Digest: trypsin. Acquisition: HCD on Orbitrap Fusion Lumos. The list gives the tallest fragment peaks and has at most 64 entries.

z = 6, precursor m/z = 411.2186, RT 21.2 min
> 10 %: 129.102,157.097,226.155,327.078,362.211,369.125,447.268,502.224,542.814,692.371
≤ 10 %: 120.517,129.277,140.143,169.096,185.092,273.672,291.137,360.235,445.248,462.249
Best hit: SPDGNKSPAPKPSDLRPGDVSGKR (0.90)
Mods: none; Elemental formula: C103H172N34O36; Cleavages seen: 6 of 23
Explained peaks: y13++ at 692.37 | y10+++ at 362.21 | y10++ at 542.81 | y4+ at 447.27 | a2+ at 157.10 | y5++ at 273.67 | y3+ at 360.24 | b6-H2O++ at 291.14 | b2+ at 185.09